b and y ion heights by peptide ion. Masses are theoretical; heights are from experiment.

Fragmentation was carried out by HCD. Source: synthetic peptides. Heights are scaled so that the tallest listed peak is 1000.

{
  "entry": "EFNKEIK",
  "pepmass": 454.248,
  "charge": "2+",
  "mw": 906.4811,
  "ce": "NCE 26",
  "mz": [147.1128,260.1969,277.1183,389.2395,389.7265,517.3344,631.3774,648.2988,761.3828],
  "intensity": [1000,380,150,130,420,120,520,110,290],
  "label": ["y1+","y2+","b2+","y3+","y6++","y4+","y5+","b5+","b6+"]
}

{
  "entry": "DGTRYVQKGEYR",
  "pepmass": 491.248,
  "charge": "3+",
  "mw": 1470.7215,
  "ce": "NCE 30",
  "mz": [173.0557,175.1190,326.6743,338.1823,346.6718,430.2045,467.2249,503.2592,524.2463,567.7805,593.2678,650.3439,652.3413,678.8546,692.3362,780.3999,820.3948],
  "intensity": [21,43,106,277,21,64,85,43,1000,43,149,85,426,43,404,106,277],
  "label": ["b2+","y1+","y5++","y2+","b6++","b4+","y3+","b9++","y4+","b10++","b5+","y10++","y5+","y11++","b6+","y6+","b7+"]
}

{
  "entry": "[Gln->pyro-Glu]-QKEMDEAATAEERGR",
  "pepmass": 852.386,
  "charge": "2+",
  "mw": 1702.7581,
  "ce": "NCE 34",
  "mz": [175.1190,232.1404,240.1343,369.1768,388.2415,480.7465,500.2173,517.2841,545.2678,602.7812,615.2443,668.3015,960.4857,1089.5283],
  "intensity": [150,60,220,160,120,160,90,110,1000,70,160,210,140,120],
  "label": ["y1+","y2+","b2+","b3+","y3+","y9++","b4+","y4+","y10++","y11++","b5+","y12++","y9+","y10+"]
}

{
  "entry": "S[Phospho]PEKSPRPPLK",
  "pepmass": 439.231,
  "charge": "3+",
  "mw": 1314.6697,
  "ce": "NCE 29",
  "mz": [147.1128,227.6548,260.1969,354.2318,397.7478,454.3024,461.7953,526.3166,574.8430,585.2894,707.4563,794.4883,922.5833],
  "intensity": [1000,30,40,140,280,210,570,220,360,90,410,460,50],
  "label": ["y1+","y4++","y2+","y6++","y7++","y4+","y8++","y9++","y10++","b10++","y6+","y7+","y8+"]
}

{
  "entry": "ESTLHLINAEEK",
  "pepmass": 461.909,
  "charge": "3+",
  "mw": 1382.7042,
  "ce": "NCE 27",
  "mz": [147.1128,217.0819,238.6212,276.1554,295.6426,405.1980,476.2351,477.2562,533.7982,568.2725,584.3220,590.2780,627.8381,681.3566,703.3621,816.4462,953.5051,979.5208],
  "intensity": [110,30,40,280,40,120,390,500,220,20,250,1000,160,20,170,160,40,10],
  "label": ["y1+","b2+","y4++","y2+","y5++","y3+","y4+","y8++","y9++","b5+","y10++","y5+","y11++","b6+","y6+","y7+","y8+","b9+"]
}

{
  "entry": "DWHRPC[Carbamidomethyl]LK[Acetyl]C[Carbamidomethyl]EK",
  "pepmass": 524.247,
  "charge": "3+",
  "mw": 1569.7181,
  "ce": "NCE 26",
  "mz": [147.1128,298.1404,302.1135,436.1860,439.1725,488.7332,566.7837,568.2769,595.2736,606.2916,635.3132,648.2922,712.8135,976.4590],
  "intensity": [50,60,80,10,50,70,240,50,30,20,1000,30,40,60],
  "label": ["y1+","b4++","b2+","y3+","b3+","y7++","y8++","b8++","b4+","y4+","y9++","b9++","b10++","y7+"]
}

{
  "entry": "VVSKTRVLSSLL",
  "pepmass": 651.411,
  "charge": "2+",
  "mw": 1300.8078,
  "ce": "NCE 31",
  "mz": [132.1019,199.1441,245.1860,286.1761,419.2500,442.2898,485.8058,515.3188,529.3218,552.3428,585.8639,601.8770,770.4883,787.5036,883.5724,888.5513,970.6044,1016.6462,1057.6365,1103.6783,1170.7205],
  "intensity": [444,736,375,83,69,97,83,125,347,514,444,194,97,56,222,250,111,111,222,1000,111],
  "label": ["y1+","b2+","y2+","b3+","y4+","b8++","b9++","b5+","b10++","y10++","b11++","y11++","b7+","y7+","b8+","y8+","b9+","y9+","b10+","y10+","b11+"]
}

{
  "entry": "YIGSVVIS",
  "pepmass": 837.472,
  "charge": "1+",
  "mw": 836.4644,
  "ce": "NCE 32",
  "mz": [219.1339,277.1547,334.1761,421.2082,520.2766,619.3450],
  "intensity": [208,1000,556,625,764,306],
  "label": ["y2+","b2+","b3+","b4+","b5+","b6+"]
}

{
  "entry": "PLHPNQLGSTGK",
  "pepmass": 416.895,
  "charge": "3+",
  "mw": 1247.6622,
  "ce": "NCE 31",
  "mz": [147.1128,174.6051,196.6106,204.1343,211.1441,225.1214,280.1530,305.1819,344.1823,348.2030,392.2140,429.2350,445.2558,449.2354,451.2405,519.7700,559.2987,562.3195,576.3120,687.3573,690.3781,804.4210,857.4628,901.4738],
  "intensity": [180,20,10,330,20,10,260,290,250,630,170,20,20,1000,70,20,230,270,100,250,40,60,10,70],
  "label": ["y1+","b3++","y4++","y2+","b2+","y5++","b5++","y3+","b6++","b3+","y4+","b8++","b4+","y5+","y9++","y10++","b5+","y6+","y11++","b6+","y7+","y8+","b8+","y9+"]
}

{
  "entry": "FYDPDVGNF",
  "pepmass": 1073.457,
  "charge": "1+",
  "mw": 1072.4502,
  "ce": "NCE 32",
  "mz": [166.0863,280.1292,311.1390,337.1506,426.1660,436.2191,523.2188,551.2460,638.2457,648.2988,737.3141,763.3257,794.3356,908.3785],
  "intensity": [40,150,310,110,1000,150,40,30,160,750,300,30,110,20],
  "label": ["y1+","y2+","b2+","y3+","b3+","y4+","b4+","y5+","b5+","y6+","b6+","y7+","b7+","b8+"]
}

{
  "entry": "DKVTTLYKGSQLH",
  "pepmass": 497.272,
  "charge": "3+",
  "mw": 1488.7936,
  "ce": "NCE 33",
  "mz": [156.0768,244.1292,269.1608,335.1876,343.1976,416.7192,444.2453,473.2613,484.2514,523.7851,541.2729,545.2930,574.3090,623.8431,658.3770,667.8694,669.3679,832.4312,945.5153,1046.5629],
  "intensity": [1000,100,90,50,60,30,20,30,30,60,160,30,140,120,20,10,70,60,20,10],
  "label": ["y1+","b2+","y2+","y6++","b3+","y7++","b4+","y8++","y4+","y9++","y5+","b5+","y10++","y11++","b6+","b12++","y6+","y7+","y8+","y9+"]
}

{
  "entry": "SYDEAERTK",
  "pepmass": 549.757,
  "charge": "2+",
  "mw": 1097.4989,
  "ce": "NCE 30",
  "mz": [147.1128,248.1605,251.1026,366.1296,404.2616,424.7090,506.2407,533.3042,604.3413,733.3839,848.4108,952.4007],
  "intensity": [181,84,205,289,84,217,193,181,289,337,1000,96],
  "label": ["y1+","y2+","b2+","b3+","y3+","y7++","y8++","y4+","y5+","y6+","y7+","b8+"]
}

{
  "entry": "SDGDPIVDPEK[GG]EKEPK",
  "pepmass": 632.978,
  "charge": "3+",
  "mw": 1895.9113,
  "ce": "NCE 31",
  "mz": [147.1128,203.0663,244.1656,260.0877,373.2082,375.1147,472.1674,501.3031,549.7931,585.2515,607.3066,630.3457,656.8408,713.3828,761.9092,799.3469,819.4227,847.9334,872.4836,905.4469,1001.5262,1098.5790,1213.6060,1312.6743],
  "intensity": [20,360,210,140,20,240,20,30,300,20,110,20,220,90,1000,10,50,160,20,30,10,190,100,50],
  "label": ["y1+","b2+","y2+","b3+","y3+","b4+","b5+","y4+","y8++","b6+","y9++","y5+","y10++","y11++","y12++","b8+","y13++","y14++","y6+","y15++","y7+","y8+","y9+","y10+"]
}